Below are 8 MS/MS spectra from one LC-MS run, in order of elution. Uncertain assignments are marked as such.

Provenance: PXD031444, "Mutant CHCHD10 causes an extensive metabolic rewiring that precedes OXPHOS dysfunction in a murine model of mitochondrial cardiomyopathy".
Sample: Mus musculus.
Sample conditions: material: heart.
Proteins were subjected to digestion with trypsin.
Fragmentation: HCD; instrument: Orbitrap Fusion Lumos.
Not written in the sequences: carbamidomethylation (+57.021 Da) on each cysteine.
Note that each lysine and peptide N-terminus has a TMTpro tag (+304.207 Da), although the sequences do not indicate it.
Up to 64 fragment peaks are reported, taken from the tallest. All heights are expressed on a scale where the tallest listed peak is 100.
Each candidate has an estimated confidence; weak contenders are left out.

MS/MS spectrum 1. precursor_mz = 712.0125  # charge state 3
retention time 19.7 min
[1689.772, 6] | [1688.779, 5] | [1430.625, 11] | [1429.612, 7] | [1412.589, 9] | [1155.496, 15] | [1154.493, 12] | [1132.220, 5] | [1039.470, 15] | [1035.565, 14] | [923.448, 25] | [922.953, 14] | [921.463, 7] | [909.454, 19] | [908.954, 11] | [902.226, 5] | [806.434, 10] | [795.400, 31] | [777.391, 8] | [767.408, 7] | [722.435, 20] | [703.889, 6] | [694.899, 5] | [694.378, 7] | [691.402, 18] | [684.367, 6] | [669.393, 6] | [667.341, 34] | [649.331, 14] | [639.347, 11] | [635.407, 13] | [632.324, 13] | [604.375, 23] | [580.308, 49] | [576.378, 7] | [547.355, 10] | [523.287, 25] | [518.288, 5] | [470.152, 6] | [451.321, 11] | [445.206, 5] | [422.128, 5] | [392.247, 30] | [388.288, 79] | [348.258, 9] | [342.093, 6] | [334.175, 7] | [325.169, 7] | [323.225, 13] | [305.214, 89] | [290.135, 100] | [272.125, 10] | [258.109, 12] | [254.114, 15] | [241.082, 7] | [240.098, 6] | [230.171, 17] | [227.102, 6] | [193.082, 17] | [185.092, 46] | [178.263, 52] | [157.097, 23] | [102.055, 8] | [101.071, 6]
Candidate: SMGSQEDDSGNKPSS [0.99]
PTMs: only the fixed ones | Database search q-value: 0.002 | Taxon: Mus musculus
Peaks accounted for:
[1689.772, 6] <?> | [1688.779, 5] <?> | [1430.625, 11] <?> | [1429.612, 7] <?> | [1412.589, 9] <b11> | [1155.496, 15] <b8 isotope> | [1154.493, 12] <b8> | [1132.220, 5] <?> | [1039.470, 15] <b7> | [1035.565, 14] <?> | [923.448, 25] <b12²⁺ isotope> | [922.953, 14] <b12²⁺> | [921.463, 7] <?> | [909.454, 19] <?> | [908.954, 11] <?> | [902.226, 5] <?> | [806.434, 10] <?> | [795.400, 31] <b5> | [777.391, 8] <b5-H2O> | [767.408, 7] <a5> | [722.435, 20] <y4> | [703.889, 6] <?> | [694.899, 5] <?> | [694.378, 7] <?> | [691.402, 18] <internal SGNK> | [684.367, 6] <?> | [669.393, 6] <?> | [667.341, 34] <b4> | [649.331, 14] <b4-H2O> | [639.347, 11] <a4> | [635.407, 13] <?> | [632.324, 13] <?> | [604.375, 23] <internal GNK> | [580.308, 49] <b3> | [576.378, 7] <?> | [547.355, 10] <?> | [523.287, 25] <b2> | [518.288, 5] <?> | [470.152, 6] <?> | [451.321, 11] <?> | [445.206, 5] <?> | [422.128, 5] <?> | [392.247, 30] <b1> | [388.288, 79] <?> | [348.258, 9] <?> | [342.093, 6] <?> | [334.175, 7] <?> | [325.169, 7] <?> | [323.225, 13] <?> | [305.214, 89] <intact tag> | [290.135, 100] <y3> | [272.125, 10] <y3-H2O> | [258.109, 12] <?> | [254.114, 15] <?> | [241.082, 7] <?> | [240.098, 6] <?> | [230.171, 17] <?> | [227.102, 6] <?> | [193.082, 17] <y2> | [185.092, 46] <?> | [178.263, 52] <?> | [157.097, 23] <?> | [102.055, 8] <Imm-E> | [101.071, 6] <Imm-Q>

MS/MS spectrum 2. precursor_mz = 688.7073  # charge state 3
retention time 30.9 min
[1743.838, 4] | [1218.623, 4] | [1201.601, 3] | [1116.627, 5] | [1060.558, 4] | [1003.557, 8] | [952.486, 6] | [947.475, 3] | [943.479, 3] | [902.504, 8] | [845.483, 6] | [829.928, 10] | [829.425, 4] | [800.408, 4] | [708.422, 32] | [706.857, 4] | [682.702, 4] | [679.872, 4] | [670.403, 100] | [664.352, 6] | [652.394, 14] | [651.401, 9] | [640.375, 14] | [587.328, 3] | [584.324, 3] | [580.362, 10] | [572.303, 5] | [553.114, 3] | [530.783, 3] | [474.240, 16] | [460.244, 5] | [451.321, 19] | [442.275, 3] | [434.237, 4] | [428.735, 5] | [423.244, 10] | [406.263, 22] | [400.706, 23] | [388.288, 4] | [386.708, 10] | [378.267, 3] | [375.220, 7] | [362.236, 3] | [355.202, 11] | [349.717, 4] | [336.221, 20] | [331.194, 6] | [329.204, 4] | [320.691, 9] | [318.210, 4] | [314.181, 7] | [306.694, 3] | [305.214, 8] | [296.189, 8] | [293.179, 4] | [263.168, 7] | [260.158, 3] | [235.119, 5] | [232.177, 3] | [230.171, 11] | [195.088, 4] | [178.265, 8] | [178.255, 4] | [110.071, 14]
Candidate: TPHCFLTGHGAEK at M+1 [0.99]
PTMs: only the fixed ones | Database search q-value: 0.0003 | Taxon: Mus musculus
Peaks accounted for:
[1743.838, 4] <?> | [1218.623, 4] <b8> | [1201.601, 3] <?> | [1116.627, 5] <y8> | [1060.558, 4] <b6> | [1003.557, 8] <y7> | [952.486, 6] <?> | [947.475, 3] <b5> | [943.479, 3] <?> | [902.504, 8] <y6> | [845.483, 6] <y5> | [829.928, 10] <y12²⁺ isotope> | [829.425, 4] <y12²⁺> | [800.408, 4] <b4> | [708.422, 32] <y4> | [706.857, 4] <b10²⁺> | [682.702, 4] <p-NH3³⁺> | [679.872, 4] <?> | [670.403, 100] <?> | [664.352, 6] <?> | [652.394, 14] <?> | [651.401, 9] <y3> | [640.375, 14] <b3> | [587.328, 3] <?> | [584.324, 3] <?> | [580.362, 10] <y2> | [572.303, 5] <b7-H2O²⁺> | [553.114, 3] <?> | [530.783, 3] <b6²⁺> | [474.240, 16] <b5²⁺> | [460.244, 5] <?> | [451.321, 19] <y1> | [442.275, 3] <?> | [434.237, 4] <?> | [428.735, 5] <?> | [423.244, 10] <y5²⁺> | [406.263, 22] <b1> | [400.706, 23] <b4²⁺> | [388.288, 4] <?> | [386.708, 10] <?> | [378.267, 3] <a1> | [375.220, 7] <?> | [362.236, 3] <?> | [355.202, 11] <?> | [349.717, 4] <?> | [336.221, 20] <?> | [331.194, 6] <?> | [329.204, 4] <?> | [320.691, 9] <b3²⁺> | [318.210, 4] <?> | [314.181, 7] <?> | [306.694, 3] <?> | [305.214, 8] <intact tag> | [296.189, 8] <?> | [293.179, 4] <?> | [263.168, 7] <?> | [260.158, 3] <?> | [235.119, 5] <internal PH> | [232.177, 3] <?> | [230.171, 11] <?> | [195.088, 4] <internal GH> | [178.265, 8] <?> | [178.255, 4] <?> | [110.071, 14] <Imm-H>

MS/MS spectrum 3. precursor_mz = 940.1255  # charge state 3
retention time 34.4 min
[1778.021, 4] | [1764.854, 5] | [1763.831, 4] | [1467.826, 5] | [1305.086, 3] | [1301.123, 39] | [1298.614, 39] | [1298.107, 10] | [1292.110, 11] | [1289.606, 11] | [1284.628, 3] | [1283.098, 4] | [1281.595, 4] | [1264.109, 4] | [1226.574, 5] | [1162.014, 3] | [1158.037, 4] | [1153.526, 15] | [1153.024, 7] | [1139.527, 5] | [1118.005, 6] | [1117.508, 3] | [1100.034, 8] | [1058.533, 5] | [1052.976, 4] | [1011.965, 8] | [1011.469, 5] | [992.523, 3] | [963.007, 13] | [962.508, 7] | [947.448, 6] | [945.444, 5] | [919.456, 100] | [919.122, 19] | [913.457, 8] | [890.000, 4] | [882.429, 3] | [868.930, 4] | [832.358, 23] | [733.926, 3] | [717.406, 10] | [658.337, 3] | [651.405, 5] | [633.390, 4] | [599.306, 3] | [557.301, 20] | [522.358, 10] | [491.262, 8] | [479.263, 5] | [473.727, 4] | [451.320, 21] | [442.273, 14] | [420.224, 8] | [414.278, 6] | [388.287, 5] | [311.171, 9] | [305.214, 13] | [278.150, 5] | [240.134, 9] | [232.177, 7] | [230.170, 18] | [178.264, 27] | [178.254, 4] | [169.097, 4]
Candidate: HDCDLLREQYEEEQESK at M+2 [0.50] or HDCDLLREQYEEEQ[+0.9840]ESK at M+1 [0.45] or HDCDLLREQ[+0.9840]YEEEQESK at M+1 [0.05]
Taxon: Mus musculus
Peaks accounted for (first sequence):
[1778.021, 4] <?> | [1764.854, 5] <?> | [1763.831, 4] <b11> | [1467.826, 5] <?> | [1305.086, 3] <?> | [1301.123, 39] <?> | [1298.614, 39] <?> | [1298.107, 10] <?> | [1292.110, 11] <?> | [1289.606, 11] <?> | [1284.628, 3] <?> | [1283.098, 4] <?> | [1281.595, 4] <?> | [1264.109, 4] <?> | [1226.574, 5] <?> | [1162.014, 3] <?> | [1158.037, 4] <?> | [1153.526, 15] <?> | [1153.024, 7] <?> | [1139.527, 5] <?> | [1118.005, 6] <?> | [1117.508, 3] <?> | [1100.034, 8] <?> | [1058.533, 5] <b6> | [1052.976, 4] <?> | [1011.965, 8] <b13²⁺ isotope> | [1011.469, 5] <b13²⁺> | [992.523, 3] <?> | [963.007, 13] <?> | [962.508, 7] <?> | [947.448, 6] <?> | [945.444, 5] <b5> | [919.456, 100] <?> | [919.122, 19] <?> | [913.457, 8] <?> | [890.000, 4] <?> | [882.429, 3] <b11²⁺> | [868.930, 4] <?> | [832.358, 23] <b4> | [733.926, 3] <?> | [717.406, 10] <?> | [658.337, 3] <?> | [651.405, 5] <?> | [633.390, 4] <?> | [599.306, 3] <b7-NH3²⁺> | [557.301, 20] <b2> | [522.358, 10] <?> | [491.262, 8] <?> | [479.263, 5] <?> | [473.727, 4] <?> | [451.320, 21] <y1> | [442.273, 14] <b1> | [420.224, 8] <?> | [414.278, 6] <a1> | [388.287, 5] <?> | [311.171, 9] <?> | [305.214, 13] <intact tag> | [278.150, 5] <?> | [240.134, 9] <?> | [232.177, 7] <?> | [230.170, 18] <?> | [178.264, 27] <?> | [178.254, 4] <?> | [169.097, 4] <?>

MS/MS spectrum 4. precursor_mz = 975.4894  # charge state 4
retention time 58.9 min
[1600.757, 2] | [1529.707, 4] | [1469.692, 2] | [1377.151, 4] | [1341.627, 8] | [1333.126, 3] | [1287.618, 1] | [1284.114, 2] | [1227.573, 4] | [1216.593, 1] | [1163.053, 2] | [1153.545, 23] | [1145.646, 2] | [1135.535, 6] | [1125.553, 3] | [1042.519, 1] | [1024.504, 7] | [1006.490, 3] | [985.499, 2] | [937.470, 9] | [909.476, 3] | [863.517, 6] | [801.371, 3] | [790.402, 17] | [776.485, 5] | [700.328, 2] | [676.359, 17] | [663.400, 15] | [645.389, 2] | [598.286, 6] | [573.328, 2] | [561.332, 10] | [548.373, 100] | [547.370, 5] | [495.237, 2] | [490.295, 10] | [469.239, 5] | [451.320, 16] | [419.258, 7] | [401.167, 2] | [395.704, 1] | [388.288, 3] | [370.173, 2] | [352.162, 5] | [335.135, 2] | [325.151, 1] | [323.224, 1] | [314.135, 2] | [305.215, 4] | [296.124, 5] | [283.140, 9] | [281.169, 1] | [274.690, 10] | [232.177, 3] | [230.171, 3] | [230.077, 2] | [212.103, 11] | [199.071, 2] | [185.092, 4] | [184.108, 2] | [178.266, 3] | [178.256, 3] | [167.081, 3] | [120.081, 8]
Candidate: NAADNFSEPSESSGAITARDEIDAPNASLDPK at M+1 [0.99]
PTMs: only the fixed ones | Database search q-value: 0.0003 | Taxon: Mus musculus
Peaks accounted for:
[1600.757, 2] <?> | [1529.707, 4] <?> | [1469.692, 2] <?> | [1377.151, 4] <b24²⁺> | [1341.627, 8] <b23²⁺> | [1333.126, 3] <?> | [1287.618, 1] <?> | [1284.114, 2] <b22²⁺> | [1227.573, 4] <b21²⁺> | [1216.593, 1] <?> | [1163.053, 2] <b20²⁺> | [1153.545, 23] <b8> | [1145.646, 2] <y8> | [1135.535, 6] <b8-H2O> | [1125.553, 3] <a8> | [1042.519, 1] <?> | [1024.504, 7] <b7> | [1006.490, 3] <b7-H2O> | [985.499, 2] <?> | [937.470, 9] <b6> | [909.476, 3] <a6> | [863.517, 6] <y5> | [801.371, 3] <?> | [790.402, 17] <b5> | [776.485, 5] <y4> | [700.328, 2] <?> | [676.359, 17] <b4> | [663.400, 15] <y3> | [645.389, 2] <y3-H2O> | [598.286, 6] <internal PNASLD> | [573.328, 2] <y8²⁺> | [561.332, 10] <b3> | [548.373, 100] <y2> | [547.370, 5] <?> | [495.237, 2] <?> | [490.295, 10] <b2> | [469.239, 5] <?> | [451.320, 16] <y1> | [419.258, 7] <b1> | [401.167, 2] <internal SEPS> | [395.704, 1] <?> | [388.288, 3] <?> | [370.173, 2] <internal PNAS> | [352.162, 5] <?> | [335.135, 2] <?> | [325.151, 1] <?> | [323.224, 1] <?> | [314.135, 2] <internal SEP> | [305.215, 4] <intact tag> | [296.124, 5] <internal SEP-H2O> | [283.140, 9] <internal APN> | [281.169, 1] <?> | [274.690, 10] <y2²⁺> | [232.177, 3] <?> | [230.171, 3] <?> | [230.077, 2] <internal DN> | [212.103, 11] <internal PN> | [199.071, 2] <?> | [185.092, 4] <internal PS> | [184.108, 2] <internal PN-CO> | [178.266, 3] <?> | [178.256, 3] <?> | [167.081, 3] <internal PS-H2O> | [120.081, 8] <Imm-F>

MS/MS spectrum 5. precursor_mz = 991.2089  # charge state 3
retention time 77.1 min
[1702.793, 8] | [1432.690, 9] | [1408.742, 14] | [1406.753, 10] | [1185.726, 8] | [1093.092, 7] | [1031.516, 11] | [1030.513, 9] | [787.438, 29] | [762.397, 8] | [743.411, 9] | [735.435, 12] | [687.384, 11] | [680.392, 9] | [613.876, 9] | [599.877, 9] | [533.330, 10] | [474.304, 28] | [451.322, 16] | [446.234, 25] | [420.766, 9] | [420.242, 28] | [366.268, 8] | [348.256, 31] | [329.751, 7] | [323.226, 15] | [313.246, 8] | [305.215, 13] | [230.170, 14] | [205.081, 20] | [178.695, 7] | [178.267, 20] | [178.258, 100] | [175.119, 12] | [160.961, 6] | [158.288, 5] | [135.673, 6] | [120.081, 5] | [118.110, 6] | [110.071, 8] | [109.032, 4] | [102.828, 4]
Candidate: DLFNKLEAQSSVQDTPDIVSR at M+1 [0.80] or DLFNKLEAQ[+0.9840]SSVQDTPDIVSR [0.05]
Taxon: Mus musculus
Peaks accounted for (first sequence):
[1702.793, 8] <?> | [1432.690, 9] <?> | [1408.742, 14] <?> | [1406.753, 10] <?> | [1185.726, 8] <?> | [1093.092, 7] <?> | [1031.516, 11] <y9 isotope> | [1030.513, 9] <y9> | [787.438, 29] <y7> | [762.397, 8] <?> | [743.411, 9] <?> | [735.435, 12] <?> | [687.384, 11] <?> | [680.392, 9] <b3> | [613.876, 9] <b5²⁺> | [599.877, 9] <?> | [533.330, 10] <b2> | [474.304, 28] <y4> | [451.322, 16] <?> | [446.234, 25] <?> | [420.766, 9] <?> | [420.242, 28] <b1> | [366.268, 8] <?> | [348.256, 31] <?> | [329.751, 7] <?> | [323.226, 15] <?> | [313.246, 8] <?> | [305.215, 13] <intact tag> | [230.170, 14] <?> | [205.081, 20] <?> | [178.695, 7] <?> | [178.267, 20] <?> | [178.258, 100] <?> | [175.119, 12] <y1> | [160.961, 6] <?> | [158.288, 5] <?> | [135.673, 6] <?> | [120.081, 5] <Imm-F> | [118.110, 6] <?> | [110.071, 8] <?> | [109.032, 4] <?> | [102.828, 4] <?>

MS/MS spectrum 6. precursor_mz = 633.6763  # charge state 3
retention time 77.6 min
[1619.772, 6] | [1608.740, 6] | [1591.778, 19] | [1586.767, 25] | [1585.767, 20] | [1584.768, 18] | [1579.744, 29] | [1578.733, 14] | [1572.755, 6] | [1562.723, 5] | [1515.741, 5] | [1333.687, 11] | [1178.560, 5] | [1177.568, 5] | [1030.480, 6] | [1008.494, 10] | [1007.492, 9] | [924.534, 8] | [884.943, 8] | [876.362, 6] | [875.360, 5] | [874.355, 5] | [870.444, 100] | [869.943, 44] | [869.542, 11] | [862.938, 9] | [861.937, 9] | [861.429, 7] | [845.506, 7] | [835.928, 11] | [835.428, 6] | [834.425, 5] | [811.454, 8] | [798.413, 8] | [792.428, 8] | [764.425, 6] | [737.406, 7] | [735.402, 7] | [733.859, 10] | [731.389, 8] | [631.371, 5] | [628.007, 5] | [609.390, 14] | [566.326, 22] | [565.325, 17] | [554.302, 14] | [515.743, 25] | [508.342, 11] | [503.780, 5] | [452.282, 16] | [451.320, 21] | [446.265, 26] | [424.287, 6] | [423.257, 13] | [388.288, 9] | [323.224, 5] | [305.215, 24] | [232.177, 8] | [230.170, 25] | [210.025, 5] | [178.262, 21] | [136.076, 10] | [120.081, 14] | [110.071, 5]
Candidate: FNPETDFLTGK with a sodium ion in place of a proton (+21.982 Da) (unlocalised) [0.90]
Taxon: Mus musculus
Peaks accounted for:
[1619.772, 6] <?> | [1608.740, 6] <?> | [1591.778, 19] <?> | [1586.767, 25] <?> | [1585.767, 20] <?> | [1584.768, 18] <?> | [1579.744, 29] <?> | [1578.733, 14] <?> | [1572.755, 6] <?> | [1562.723, 5] <?> | [1515.741, 5] <?> | [1333.687, 11] <y9> | [1178.560, 5] <?> | [1177.568, 5] <?> | [1030.480, 6] <b6> | [1008.494, 10] <?> | [1007.492, 9] <?> | [924.534, 8] <?> | [884.943, 8] <?> | [876.362, 6] <?> | [875.360, 5] <?> | [874.355, 5] <?> | [870.444, 100] <?> | [869.943, 44] <?> | [869.542, 11] <y5> | [862.938, 9] <?> | [861.937, 9] <?> | [861.429, 7] <?> | [845.506, 7] <?> | [835.928, 11] <?> | [835.428, 6] <?> | [834.425, 5] <?> | [811.454, 8] <?> | [798.413, 8] <?> | [792.428, 8] <b4> | [764.425, 6] <a4> | [737.406, 7] <?> | [735.402, 7] <?> | [733.859, 10] <?> | [731.389, 8] <?> | [631.371, 5] <?> | [628.007, 5] <p-NH3³⁺> | [609.390, 14] <y3> | [566.326, 22] <b2> | [565.325, 17] <?> | [554.302, 14] <y7²⁺> | [515.743, 25] <?> | [508.342, 11] <y2> | [503.780, 5] <y6²⁺> | [452.282, 16] <b1> | [451.320, 21] <y1> | [446.265, 26] <?> | [424.287, 6] <a1> | [423.257, 13] <?> | [388.288, 9] <?> | [323.224, 5] <?> | [305.215, 24] <intact tag> | [232.177, 8] <?> | [230.170, 25] <?> | [210.025, 5] <?> | [178.262, 21] <?> | [136.076, 10] <?> | [120.081, 14] <Imm-F> | [110.071, 5] <?>

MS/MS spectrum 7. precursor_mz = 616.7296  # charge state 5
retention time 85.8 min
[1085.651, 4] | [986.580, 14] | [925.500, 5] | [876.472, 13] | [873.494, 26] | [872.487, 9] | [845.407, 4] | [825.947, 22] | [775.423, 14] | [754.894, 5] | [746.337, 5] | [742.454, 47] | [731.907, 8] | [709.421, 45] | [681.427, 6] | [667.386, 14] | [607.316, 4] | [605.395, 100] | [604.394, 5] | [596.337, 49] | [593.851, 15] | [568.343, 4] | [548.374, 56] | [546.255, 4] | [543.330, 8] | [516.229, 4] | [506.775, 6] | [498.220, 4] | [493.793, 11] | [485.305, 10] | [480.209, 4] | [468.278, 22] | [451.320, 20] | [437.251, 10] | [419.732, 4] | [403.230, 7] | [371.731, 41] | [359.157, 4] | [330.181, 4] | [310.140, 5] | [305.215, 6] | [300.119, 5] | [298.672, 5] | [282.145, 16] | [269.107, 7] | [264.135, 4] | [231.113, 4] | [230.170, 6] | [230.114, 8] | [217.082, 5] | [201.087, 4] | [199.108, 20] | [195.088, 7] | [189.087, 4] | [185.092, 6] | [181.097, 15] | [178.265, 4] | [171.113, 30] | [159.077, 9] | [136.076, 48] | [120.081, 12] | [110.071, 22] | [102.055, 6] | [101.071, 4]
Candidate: YQLYTGAEPTTSEFTVLMHGPK at M+1 [0.99]
PTMs: only the fixed ones | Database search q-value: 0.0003 | Taxon: Mus musculus
Peaks accounted for:
[1085.651, 4] <y7> | [986.580, 14] <y6> | [925.500, 5] <?> | [876.472, 13] <y13²⁺> | [873.494, 26] <y5> | [872.487, 9] <b4> | [845.407, 4] <?> | [825.947, 22] <y12²⁺> | [775.423, 14] <y11²⁺> | [754.894, 5] <?> | [746.337, 5] <?> | [742.454, 47] <y4> | [731.907, 8] <y10²⁺> | [709.421, 45] <b3> | [681.427, 6] <a3> | [667.386, 14] <y9²⁺> | [607.316, 4] <?> | [605.395, 100] <y3> | [604.394, 5] <?> | [596.337, 49] <b2> | [593.851, 15] <y8²⁺> | [568.343, 4] <a2> | [548.374, 56] <y2> | [546.255, 4] <?> | [543.330, 8] <y7²⁺> | [516.229, 4] <internal PTTSE> | [506.775, 6] <?> | [498.220, 4] <?> | [493.793, 11] <y6²⁺> | [485.305, 10] <?> | [480.209, 4] <?> | [468.278, 22] <b1> | [451.320, 20] <y1> | [437.251, 10] <y5²⁺> | [419.732, 4] <?> | [403.230, 7] <?> | [371.731, 41] <y4²⁺> | [359.157, 4] <internal TGAE> | [330.181, 4] <?> | [310.140, 5] <?> | [305.215, 6] <intact tag> | [300.119, 5] <?> | [298.672, 5] <?> | [282.145, 16] <?> | [269.107, 7] <internal MH> | [264.135, 4] <?> | [231.113, 4] <?> | [230.170, 6] <?> | [230.114, 8] <internal TGA> | [217.082, 5] <internal SE> | [201.087, 4] <internal AE> | [199.108, 20] <internal PT> | [195.088, 7] <internal HG> | [189.087, 4] <internal TS> | [185.092, 6] <?> | [181.097, 15] <internal PT-H2O> | [178.265, 4] <?> | [171.113, 30] <internal PT-CO> | [159.077, 9] <internal TG> | [136.076, 48] <Imm-Y> | [120.081, 12] <Imm-F> | [110.071, 22] <Imm-H> | [102.055, 6] <Imm-E> | [101.071, 4] <Imm-Q>

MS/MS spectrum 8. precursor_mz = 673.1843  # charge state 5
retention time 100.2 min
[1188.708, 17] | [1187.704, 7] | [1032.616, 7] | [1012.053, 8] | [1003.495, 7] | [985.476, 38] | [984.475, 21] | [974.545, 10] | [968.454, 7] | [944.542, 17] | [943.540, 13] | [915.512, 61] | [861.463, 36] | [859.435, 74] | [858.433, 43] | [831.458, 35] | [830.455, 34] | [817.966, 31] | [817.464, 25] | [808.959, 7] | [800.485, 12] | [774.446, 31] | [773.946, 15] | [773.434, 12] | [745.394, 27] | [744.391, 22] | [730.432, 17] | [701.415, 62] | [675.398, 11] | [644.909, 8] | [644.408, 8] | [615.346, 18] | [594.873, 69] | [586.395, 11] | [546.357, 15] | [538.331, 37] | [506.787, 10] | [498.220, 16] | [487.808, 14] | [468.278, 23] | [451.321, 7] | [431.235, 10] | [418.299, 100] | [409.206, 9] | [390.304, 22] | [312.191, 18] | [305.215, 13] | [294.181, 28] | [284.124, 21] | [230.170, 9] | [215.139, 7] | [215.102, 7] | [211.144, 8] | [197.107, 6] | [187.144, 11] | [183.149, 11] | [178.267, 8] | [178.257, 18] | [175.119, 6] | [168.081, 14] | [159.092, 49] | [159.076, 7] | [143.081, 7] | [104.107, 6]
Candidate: IPADVDPLTITSSLSSDGVLTVNGPRK at M+1 [0.99]
PTMs: only the fixed ones | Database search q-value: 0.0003 | Taxon: Mus musculus
Peaks accounted for:
[1188.708, 17] <?> | [1187.704, 7] <?> | [1032.616, 7] <?> | [1012.053, 8] <?> | [1003.495, 7] <?> | [985.476, 38] <?> | [984.475, 21] <?> | [974.545, 10] <?> | [968.454, 7] <?> | [944.542, 17] <?> | [943.540, 13] <?> | [915.512, 61] <b6> | [861.463, 36] <?> | [859.435, 74] <?> | [858.433, 43] <?> | [831.458, 35] <?> | [830.455, 34] <?> | [817.966, 31] <y13²⁺ isotope> | [817.464, 25] <y13²⁺> | [808.959, 7] <y13-NH3²⁺> | [800.485, 12] <b5> | [774.446, 31] <y12²⁺ isotope> | [773.946, 15] <y12²⁺> | [773.434, 12] <?> | [745.394, 27] <?> | [744.391, 22] <?> | [730.432, 17] <y11²⁺> | [701.415, 62] <b4> | [675.398, 11] <?> | [644.909, 8] <y9²⁺ isotope> | [644.408, 8] <y9²⁺> | [615.346, 18] <?> | [594.873, 69] <y8²⁺> | [586.395, 11] <b3> | [546.357, 15] <?> | [538.331, 37] <y7²⁺> | [506.787, 10] <?> | [498.220, 16] <internal PADVD> | [487.808, 14] <y6²⁺> | [468.278, 23] <?> | [451.321, 7] <y1> | [431.235, 10] <?> | [418.299, 100] <b1> | [409.206, 9] <?> | [390.304, 22] <a1> | [312.191, 18] <internal PLT> | [305.215, 13] <intact tag> | [294.181, 28] <internal PLT-H2O> | [284.124, 21] <internal PAD> | [230.170, 9] <?> | [215.139, 7] <?> | [215.102, 7] <?> | [211.144, 8] <?> | [197.107, 6] <?> | [187.144, 11] <?> | [183.149, 11] <?> | [178.267, 8] <?> | [178.257, 18] <?> | [175.119, 6] <?> | [168.081, 14] <?> | [159.092, 49] <?> | [159.076, 7] <?> | [143.081, 7] <?> | [104.107, 6] <?>